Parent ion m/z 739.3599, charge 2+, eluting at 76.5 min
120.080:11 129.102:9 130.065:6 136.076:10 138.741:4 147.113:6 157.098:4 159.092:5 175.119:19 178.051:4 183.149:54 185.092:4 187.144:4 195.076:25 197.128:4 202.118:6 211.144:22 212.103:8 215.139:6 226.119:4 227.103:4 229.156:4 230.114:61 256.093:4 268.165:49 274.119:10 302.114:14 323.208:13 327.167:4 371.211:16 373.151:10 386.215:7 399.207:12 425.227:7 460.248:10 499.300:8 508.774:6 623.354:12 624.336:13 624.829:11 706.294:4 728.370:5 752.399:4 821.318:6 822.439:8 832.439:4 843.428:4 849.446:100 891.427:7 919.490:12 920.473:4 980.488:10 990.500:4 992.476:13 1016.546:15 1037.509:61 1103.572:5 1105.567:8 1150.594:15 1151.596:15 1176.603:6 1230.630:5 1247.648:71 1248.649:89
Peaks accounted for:
175.119  y(1) +R
386.215  y(3) +PN
499.300  y(4) +L
728.370  y(6) +ND
891.427  y(7) +Y
992.476  y(8) +T
1105.567  y(9) +L
1176.603  y(10) +A
302.114  b(2) +DW
373.151  b(3) +A
274.119  a(2)
136.076  imm. Y
159.092  imm. W
Possible peptides:
- DWALTYNDLPNR [probable, 90%]
Modified residues: none; Elemental formula: C66H96N18O21; Calculated mass: 1476.6997 Da; Precursor error: +3.7 ppm; Residues whose order the peaks leave open: D1-W2, N7-D8, P10-N11

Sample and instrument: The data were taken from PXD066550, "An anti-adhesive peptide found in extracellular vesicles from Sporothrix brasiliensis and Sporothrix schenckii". Derived from Sporothrix sp. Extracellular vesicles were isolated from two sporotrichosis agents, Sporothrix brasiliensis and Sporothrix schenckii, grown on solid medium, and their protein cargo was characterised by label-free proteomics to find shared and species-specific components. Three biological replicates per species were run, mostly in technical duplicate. Digest: trypsin. How were the spectra acquired? On Orbitrap Exploris 480, using HCD.